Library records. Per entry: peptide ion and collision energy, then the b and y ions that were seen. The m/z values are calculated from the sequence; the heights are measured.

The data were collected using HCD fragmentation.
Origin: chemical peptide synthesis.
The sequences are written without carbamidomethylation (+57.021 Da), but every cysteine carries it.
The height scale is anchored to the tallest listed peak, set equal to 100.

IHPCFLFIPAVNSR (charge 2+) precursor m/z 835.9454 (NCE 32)
175.119, 7 "y1";
251.150, 73 "b2";
262.151, 1 "y2";
348.203, 2 "b3";
376.194, 2 "y3";
475.262, 1 "y4";
508.234, 1 "b4";
546.299, 1 "y5";
643.352, 73 "y6";
655.302, 1 "b5";
710.874, 17 "y12^2";
756.436, 22 "y7";
768.386, 1 "b6";
779.403, 8 "y13^2";
903.505, 43 "y8";
915.455, 3 "b7";
1016.589, 22 "y9";
1028.539, 3 "b8";
1163.657, 28 "y10";
1323.688, 11 "y11";
1420.741, 100 "y12"

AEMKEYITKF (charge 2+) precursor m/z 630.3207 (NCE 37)
166.086, 98 "y1";
201.087, 100 "b2";
294.181, 81 "y2";
332.127, 9 "b3";
395.229, 31 "y3";
460.222, 11 "b4";
508.313, 11 "y4";
589.265, 53 "b5";
671.376, 14 "y5";
752.328, 53 "b6";
800.419, 13 "y6";
865.412, 18 "b7";
928.514, 14 "y7";
1059.554, 14 "y8"

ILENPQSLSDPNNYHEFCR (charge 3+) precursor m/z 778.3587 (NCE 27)
175.119, 10 "y1";
227.175, 41 "b2";
335.150, 3 "y2";
356.218, 12 "b3";
374.663, 3 "y5^2";
470.261, 9 "b4";
482.218, 11 "y3";
567.314, 3 "b5";
611.261, 14 "y4";
618.764, 77 "y9^2";
676.278, 11 "y10^2";
719.794, 30 "y11^2";
748.320, 14 "y5";
776.336, 14 "y12^2";
819.852, 36 "y13^2";
883.881, 9 "y14^2";
932.408, 100 "y15^2";
989.429, 26 "y16^2";
1025.426, 3 "y7";
1053.950, 19 "y17^2";
1097.547, 3 "b10";
1110.492, 9 "y18^2";
1236.521, 45 "y9";
1351.548, 3 "y10";
1438.580, 8 "y11";
1638.697, 4 "y13"

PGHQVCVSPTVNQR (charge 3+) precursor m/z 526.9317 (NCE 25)
155.081, 1 "b2";
175.119, 1 "y1";
260.137, 1 "b5^2";
292.140, 1 "b3";
309.172, 1 "y5^2";
340.153, 9 "b6^2";
357.698, 11 "y6^2";
389.687, 5 "b7^2";
401.214, 4 "y7^2";
417.220, 2 "y3";
420.199, 2 "b4";
433.203, 100 "b8^2";
516.289, 2 "y4";
519.267, 4 "b5";
532.253, 1 "b10^2";
617.337, 4 "y5";
679.298, 3 "b6";
714.389, 20 "y6";
741.368, 1 "y13^2";
778.366, 2 "b7";
801.421, 5 "y7";
865.398, 33 "b8";
900.490, 1 "y8"

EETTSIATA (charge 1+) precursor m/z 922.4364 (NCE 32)
191.103, 22 "y2";
259.092, 100 "b2";
262.140, 11 "y3";
360.140, 65 "b3";
375.224, 12 "y4";
461.188, 16 "b4";
548.220, 32 "b5";
661.304, 9 "b6";
732.341, 6 "b7"

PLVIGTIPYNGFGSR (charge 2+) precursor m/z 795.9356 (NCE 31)
175.119, 9 "y1";
211.144, 86 "b2";
310.213, 75 "b3";
319.172, 3 "y3";
423.297, 11 "b4";
449.214, 4 "y8^2";
480.318, 6 "b5";
581.366, 9 "b6";
897.421, 100 "y8";
1111.553, 14 "y10";
1168.575, 63 "y11";
1281.659, 38 "y12";
1380.727, 16 "y13"

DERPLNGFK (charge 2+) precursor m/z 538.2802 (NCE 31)
147.113, 30 "y1";
245.077, 4 "b2";
294.181, 9 "y2";
338.195, 1 "y6^2";
351.203, 8 "y3";
363.182, 3 "b6^2";
391.693, 7 "b7^2";
401.178, 11 "b3";
416.245, 13 "y7^2";
465.246, 5 "y4";
480.767, 100 "y8^2";
498.231, 1 "b4";
578.330, 1 "y5";
611.315, 7 "b5";
675.382, 15 "y6";
725.358, 9 "b6";
782.379, 32 "b7";
831.484, 1 "y7";
929.448, 22 "b8"

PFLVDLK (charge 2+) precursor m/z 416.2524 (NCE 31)
147.113, 55 "y1";
245.128, 57 "b2";
260.197, 100 "y2";
358.213, 23 "b3";
375.224, 19 "y3";
474.292, 22 "y4";
572.308, 23 "b5";
734.445, 52 "y6"

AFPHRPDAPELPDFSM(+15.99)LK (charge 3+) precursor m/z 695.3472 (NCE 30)
147.113, 6 "y1";
219.113, 20 "b2";
260.197, 6 "y2";
407.232, 1 "y3";
411.206, 2 "b7^2";
427.210, 75 "y7^2";
446.725, 2 "b8^2";
483.752, 12 "y8^2";
494.264, 7 "y4";
495.251, 3 "b9^2";
559.773, 22 "b10^2";
596.800, 6 "y10^2";
609.326, 4 "b5";
616.315, 12 "b11^2";
641.333, 25 "y5";
722.354, 2 "b13^2";
756.360, 15 "y6";
816.409, 7 "y14^2";
821.405, 8 "b7";
853.412, 100 "y7";
884.938, 13 "y15^2";
892.442, 13 "b8";
933.464, 82 "y16^2";
966.496, 10 "y8";
1095.539, 2 "y9";
1118.538, 18 "b10";
1192.592, 2 "y10";
1231.622, 13 "b11";
1263.629, 4 "y11"

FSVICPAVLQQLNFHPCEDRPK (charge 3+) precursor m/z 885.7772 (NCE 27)
147.113, 1 "y1";
235.108, 7 "b2";
334.176, 15 "b3";
400.267, 4 "y3";
447.260, 9 "b4";
515.294, 2 "y4";
607.291, 6 "b5";
650.299, 1 "y10^2";
706.841, 1 "y11^2";
770.870, 3 "y12^2";
775.381, 2 "b7";
834.899, 5 "y13^2";
874.449, 1 "b8";
877.956, 2 "b15^2";
891.441, 15 "y14^2";
901.420, 11 "y7";
940.975, 5 "y15^2";
976.494, 4 "y16^2";
1025.020, 100 "y17^2";
1038.479, 3 "y8";
1105.036, 50 "y18^2";
1161.578, 20 "y19^2";
1211.112, 4 "y20^2";
1254.628, 2 "y21^2";
1255.109, 2 "b21^2";
1299.590, 2 "y10";
1412.674, 2 "y11"

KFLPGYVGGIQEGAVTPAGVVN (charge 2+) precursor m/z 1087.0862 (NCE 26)
133.061, 3 "y1";
232.129, 5 "y2";
276.171, 2 "b2";
388.219, 3 "y4";
389.255, 27 "b3";
556.309, 100 "y6";
657.357, 37 "y7";
673.859, 4 "b13^2";
706.392, 9 "b6";
709.377, 13 "b14^2";
756.425, 4 "y8";
758.912, 14 "b15^2";
805.461, 24 "b7";
809.435, 29 "b16^2";
857.962, 4 "b17^2";
862.482, 5 "b8";
884.484, 5 "y10";
893.480, 4 "b18^2";
919.504, 3 "b9";
921.991, 18 "b19^2";
971.525, 22 "b20^2";
1013.526, 3 "y11";
1021.060, 11 "b21^2";
1032.588, 15 "b10";
1141.585, 2 "y12";
1160.646, 7 "b11";
1289.689, 8 "b12";
1346.710, 2 "b13";
1417.747, 7 "b14";
1516.816, 13 "b15";
1617.864, 8 "b16"

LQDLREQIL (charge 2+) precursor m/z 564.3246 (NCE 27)
132.102, 12 "y1";
242.150, 33 "b2";
245.186, 13 "y2";
357.177, 8 "b3";
378.206, 3 "b6^2";
442.235, 41 "b7^2";
498.777, 14 "b8^2";
507.783, 6 "y8^2";
626.362, 5 "b5";
658.388, 8 "y5";
755.405, 16 "b6";
771.472, 15 "y6";
883.463, 67 "b7";
886.499, 100 "y7";
996.547, 18 "b8";
1014.558, 14 "y8"

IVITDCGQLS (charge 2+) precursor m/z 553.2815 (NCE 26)
213.160, 93 "b2";
326.244, 13 "b3";
564.245, 11 "y5";
679.272, 13 "y6";
780.319, 35 "y7";
893.403, 100 "y8";
992.472, 12 "y9"